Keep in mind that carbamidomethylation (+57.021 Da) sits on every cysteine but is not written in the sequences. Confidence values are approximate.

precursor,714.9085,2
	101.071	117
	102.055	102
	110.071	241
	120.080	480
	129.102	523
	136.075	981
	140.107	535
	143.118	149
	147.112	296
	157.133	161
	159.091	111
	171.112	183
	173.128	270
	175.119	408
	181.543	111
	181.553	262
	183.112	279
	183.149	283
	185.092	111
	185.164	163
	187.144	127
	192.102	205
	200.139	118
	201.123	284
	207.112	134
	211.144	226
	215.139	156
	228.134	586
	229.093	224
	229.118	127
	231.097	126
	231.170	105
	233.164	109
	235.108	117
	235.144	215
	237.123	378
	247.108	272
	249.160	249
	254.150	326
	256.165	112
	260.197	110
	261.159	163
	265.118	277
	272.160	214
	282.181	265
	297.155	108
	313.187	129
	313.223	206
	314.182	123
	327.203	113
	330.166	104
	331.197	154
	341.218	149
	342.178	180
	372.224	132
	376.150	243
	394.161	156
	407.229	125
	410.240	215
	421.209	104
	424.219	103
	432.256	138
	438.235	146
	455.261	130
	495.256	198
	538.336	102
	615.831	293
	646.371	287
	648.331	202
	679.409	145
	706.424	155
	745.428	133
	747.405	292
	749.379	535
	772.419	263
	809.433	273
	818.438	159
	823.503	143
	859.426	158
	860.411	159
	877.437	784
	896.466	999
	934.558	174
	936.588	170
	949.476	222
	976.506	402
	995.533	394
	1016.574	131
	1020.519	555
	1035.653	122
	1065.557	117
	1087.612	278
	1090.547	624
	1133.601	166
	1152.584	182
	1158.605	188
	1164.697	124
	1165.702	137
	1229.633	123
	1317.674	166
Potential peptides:
1) YTEVLK(+56.03)THGLLV, probability 0.75
Observed mass: 1427.802 Da
Assignments: 102.06 is imm E, 110.07 is imm H, 136.08 is imm Y, 231.17 is y2, 237.12 is a2, 247.11 is b2-H2O, 265.12 is b2, 376.15 is b3-H2O, 394.16 is b3, 538.34 is y5, 772.42 is b6-H2O, 823.50 is y7, 936.59 is y8, 1035.65 is y9, 1164.70 is y10, 1165.70 is y10 M+1

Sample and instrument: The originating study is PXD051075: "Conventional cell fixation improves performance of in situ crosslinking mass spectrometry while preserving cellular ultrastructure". Species in the dataset: Escherichia coli and Homo sapiens. The sample: strain: A549; material: cells; treatment: 4% formaldehyde fixation; dose: 1 mM labeling reagent; time: 30 min labeling; medium: Ham's F-12K with 10% FBS. Digestion: trypsin. MS/MS on Orbitrap Eclipse, fragmentation by HCD.